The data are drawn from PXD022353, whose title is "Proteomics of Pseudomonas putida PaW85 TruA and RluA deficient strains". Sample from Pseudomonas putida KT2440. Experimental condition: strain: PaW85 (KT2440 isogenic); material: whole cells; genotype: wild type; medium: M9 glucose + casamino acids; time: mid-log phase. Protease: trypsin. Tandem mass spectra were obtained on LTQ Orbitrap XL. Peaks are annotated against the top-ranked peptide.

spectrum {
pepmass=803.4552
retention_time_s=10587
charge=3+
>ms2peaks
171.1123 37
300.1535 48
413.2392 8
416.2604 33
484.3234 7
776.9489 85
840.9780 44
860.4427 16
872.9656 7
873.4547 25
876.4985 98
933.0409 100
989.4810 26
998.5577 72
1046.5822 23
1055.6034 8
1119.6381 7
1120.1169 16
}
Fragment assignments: y4 at 416.2604; y14^2 at 776.9489; y15^2 at 840.9780; y16^2 at 876.4985; y17^2 at 933.0409; y18^2 at 998.5577; y20^2 at 1119.6381; b2 at 171.1123; b3 at 300.1535; b4 at 413.2392; y19-NH3^2 at 1046.5822
Match: AVELMLAQPSMIKRPVLDLGAR [0.90]
Modifications: none
Monoisotopic mass: 2407.3443 Da
Precursor mass error: -0.2 ppm
Cleavages seen: 8 of 21
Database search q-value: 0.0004
Protein match: Glutathione-dependent thiol reductase (yffB, Q88MP0)
Location: 79-100
Taxon: Pseudomonas putida
Precursor neutral mass: 2407.344 Da
Order taken from the database: A1-V2, P9-D18, L19-R22